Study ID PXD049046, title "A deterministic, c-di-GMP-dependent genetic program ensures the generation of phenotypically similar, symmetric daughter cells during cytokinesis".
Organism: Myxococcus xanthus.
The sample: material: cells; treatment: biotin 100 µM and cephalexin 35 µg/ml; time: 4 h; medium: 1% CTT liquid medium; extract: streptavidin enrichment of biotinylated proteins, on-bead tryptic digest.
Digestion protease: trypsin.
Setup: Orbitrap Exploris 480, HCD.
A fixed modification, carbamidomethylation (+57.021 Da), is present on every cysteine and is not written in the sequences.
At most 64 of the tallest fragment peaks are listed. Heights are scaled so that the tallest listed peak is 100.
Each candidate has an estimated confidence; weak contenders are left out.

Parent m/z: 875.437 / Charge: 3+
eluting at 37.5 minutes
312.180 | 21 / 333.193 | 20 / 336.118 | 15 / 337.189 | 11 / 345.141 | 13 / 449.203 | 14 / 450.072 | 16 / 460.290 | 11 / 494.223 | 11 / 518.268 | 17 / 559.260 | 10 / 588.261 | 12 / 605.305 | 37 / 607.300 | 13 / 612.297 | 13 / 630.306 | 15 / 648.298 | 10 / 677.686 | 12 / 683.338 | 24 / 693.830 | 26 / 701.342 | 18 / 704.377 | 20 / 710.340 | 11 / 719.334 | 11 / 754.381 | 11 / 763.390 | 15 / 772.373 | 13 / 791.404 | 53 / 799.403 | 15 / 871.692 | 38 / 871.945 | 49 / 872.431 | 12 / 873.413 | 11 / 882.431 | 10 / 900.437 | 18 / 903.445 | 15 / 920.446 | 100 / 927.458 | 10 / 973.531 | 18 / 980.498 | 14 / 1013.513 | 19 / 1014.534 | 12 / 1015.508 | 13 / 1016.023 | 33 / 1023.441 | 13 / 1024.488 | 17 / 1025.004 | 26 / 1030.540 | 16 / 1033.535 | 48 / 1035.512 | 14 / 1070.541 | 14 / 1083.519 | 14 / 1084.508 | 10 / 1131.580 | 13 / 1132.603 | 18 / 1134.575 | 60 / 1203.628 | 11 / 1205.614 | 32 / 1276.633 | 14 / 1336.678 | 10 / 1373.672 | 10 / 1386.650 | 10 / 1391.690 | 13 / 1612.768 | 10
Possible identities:
1) TISEQAAAQLGYDAATIESVSNAWK [confident, 99%]
Modifications: none | Elemental formula: C114H178N30O41 | Calculated mass: 2623.2766 Da | Intensity explained: 55% | Cleavages seen: 17 of 24 | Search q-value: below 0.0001 | Observed mass: 2623.289 Da | Residues the ladder does not order: T1-A6, N22-A23, W24-K25
Assignments: {"333.193": "y2", "518.268": "y4", "605.305": "y5", "704.377": "y6", "791.404": "y7", "920.446": "y8", "1033.535": "y9", "1134.575": "y10", "1205.614": "y11", "1276.633": "y12", "1391.690": "y13", "630.306": "b6", "701.342": "b7", "772.373": "b8", "900.437": "b9", "1013.513": "b10", "1070.541": "b11", "1015.508": "y9-H2O", "1373.672": "y13-H2O", "1024.488": "y20-H2O++", "1025.004": "y20-NH3++", "612.297": "b6-H2O", "683.338": "b7-H2O", "754.381": "b8-H2O", "882.431": "b9-H2O", "336.118": "internal-GYD", "345.141": "internal-SEQ", "449.203": "internal-LGYD"}